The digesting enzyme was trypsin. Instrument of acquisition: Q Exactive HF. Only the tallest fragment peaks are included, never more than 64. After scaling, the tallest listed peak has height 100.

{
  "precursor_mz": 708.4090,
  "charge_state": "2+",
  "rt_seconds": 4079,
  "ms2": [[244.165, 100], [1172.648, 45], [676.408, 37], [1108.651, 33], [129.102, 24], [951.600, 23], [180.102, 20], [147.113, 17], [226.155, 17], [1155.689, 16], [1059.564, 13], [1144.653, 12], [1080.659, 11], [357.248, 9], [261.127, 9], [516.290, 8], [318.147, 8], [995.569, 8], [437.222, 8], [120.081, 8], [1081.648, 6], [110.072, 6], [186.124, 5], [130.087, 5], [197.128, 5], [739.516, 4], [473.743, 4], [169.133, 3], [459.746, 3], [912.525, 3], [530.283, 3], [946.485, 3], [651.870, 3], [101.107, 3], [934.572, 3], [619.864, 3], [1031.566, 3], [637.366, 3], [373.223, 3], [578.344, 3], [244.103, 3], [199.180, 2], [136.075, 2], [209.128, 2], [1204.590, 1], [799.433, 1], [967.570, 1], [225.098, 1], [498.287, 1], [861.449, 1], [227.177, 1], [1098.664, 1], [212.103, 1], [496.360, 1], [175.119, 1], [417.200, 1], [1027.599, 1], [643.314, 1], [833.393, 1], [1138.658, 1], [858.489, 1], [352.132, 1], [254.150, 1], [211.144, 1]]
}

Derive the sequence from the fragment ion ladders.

The neutral mass calculated from the precursor m/z 708.4090 and charge 2+ is 1414.803 Da.

y series, read from the C-terminus, beginning at water plus a proton (19.018):
y1 147.113: +128.095 = K
y2 244.165: +97.052 = P
y3 357.248: +113.083 = L/I
y? 739.516: +382.268 = a stretch of undetermined residues
y? 951.600: +212.084 = maybe D + P; order not shown
y? 1098.664: +147.064 = F
y? 1155.689: +57.025 = G
The whole peptide (MH+) lies 260.12 above the last y ion, matching maybe L/I + M(+15.99), or P + Y; order not shown

For the b series, read from the N-terminus and start from a proton (1.007):
b2 261.127: +260.120 = maybe L/I + M(+15.99), or P + Y; order not shown
b3 318.147: +57.020 = G
b? 833.393: +515.246 = a stretch of undetermined residues
b? 946.485: +113.092 = L/I
b? 1059.564: +113.079 = L/I
b? 1172.648: +113.084 = L/I
Subtract the last b ion from the whole peptide (MH+, less water): 225.15 = maybe K + P; order not shown

Given the precursor mass, the b ion at 833.393 and the y ion at 739.516 break bonds that are 156.09 apart: R

Combined: [260.120]GF[212.084]RLLLPK. These steps give only the mass of each gap. L is written for L/I.

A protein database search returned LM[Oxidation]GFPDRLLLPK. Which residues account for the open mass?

260.120 = LM[Oxidation] (calculated 260.119)
212.084 = PD (calculated 212.080)
Its calculated mass is 1414.801 Da, and the precursor gives 1414.803.

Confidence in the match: 99%
Peak assignments:
immonium K	101.11
immonium F	120.08
y1-H2O	129.10
y1-NH3	130.09
y1	147.11
b2-CH4SO	197.13
internal LL-CO	199.18
internal LP	211.14
y2-H2O	226.16
internal LL	227.18
y2	244.17
b3-CH4SO	254.15
b2	261.13
b3	318.15
internal M[Oxidation]GF	352.13
y3	357.25
b7++	417.20
b8++	473.74
internal RLLL	496.36
b9++	530.28
y10++	578.34
y11-CH4SO++	619.86
y11++	651.87
precursor-CH4SO++	676.41
y6	739.52
b7	833.39
y8-NH3	934.57
b8	946.49
y8	951.60
b9-CH4SO	995.57
a9	1031.57
b9	1059.56
y9-H2O	1080.66
y9-NH3	1081.65
y9	1098.66
b10-CH4SO	1108.65
y10-NH3	1138.66
a10	1144.65
y10	1155.69
b10	1172.65